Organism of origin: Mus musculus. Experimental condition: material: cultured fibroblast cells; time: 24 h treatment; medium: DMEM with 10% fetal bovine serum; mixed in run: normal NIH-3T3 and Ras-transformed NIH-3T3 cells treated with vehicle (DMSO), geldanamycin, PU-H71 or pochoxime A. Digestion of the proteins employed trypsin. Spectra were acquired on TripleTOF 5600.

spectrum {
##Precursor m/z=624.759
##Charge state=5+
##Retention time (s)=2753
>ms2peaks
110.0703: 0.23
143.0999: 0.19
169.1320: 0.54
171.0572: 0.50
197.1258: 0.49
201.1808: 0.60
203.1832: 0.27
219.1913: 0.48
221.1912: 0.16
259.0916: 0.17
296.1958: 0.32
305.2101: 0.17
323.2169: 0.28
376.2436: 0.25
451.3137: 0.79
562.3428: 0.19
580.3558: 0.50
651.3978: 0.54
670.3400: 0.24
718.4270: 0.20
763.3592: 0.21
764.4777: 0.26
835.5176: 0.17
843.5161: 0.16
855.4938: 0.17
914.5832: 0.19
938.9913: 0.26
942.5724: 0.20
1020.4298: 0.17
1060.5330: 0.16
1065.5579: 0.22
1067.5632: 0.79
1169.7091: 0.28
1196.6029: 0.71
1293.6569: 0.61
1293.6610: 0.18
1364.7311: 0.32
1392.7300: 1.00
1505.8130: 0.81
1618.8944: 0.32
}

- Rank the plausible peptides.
  #1 [iTRAQ8plex]-AWRHPDEPVLLEEPVVLALAEK[iTRAQ8plex] 99%

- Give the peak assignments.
  110.0703 imm. H; 169.1320 internal PV-CO; 197.1258 internal PV; 259.0916 internal EE; 296.1958 internal PVV; 305.2101 intact tag; 376.2436 b1; 451.3137 y1; 562.3428 y2-H2O; 580.3558 y2; 651.3978 y3; 718.4270 b3; 764.4777 y4; 835.5176 y5; 855.4938 b4; 938.9913 b13++; 1067.5632 b6; 1196.6029 b7; 1293.6610 b8; 1364.7311 a9; 1392.7300 b9; 1505.8130 b10; 1618.8944 b11

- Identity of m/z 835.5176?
  The ion at m/z 835.5176 is y5, corresponding to the last 5 residues (ALAEK), charge 1+.

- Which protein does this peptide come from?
  Aldo-keto reductase family 1 member A1 (Akr1a1, Q9JII6), residues 219 to 240.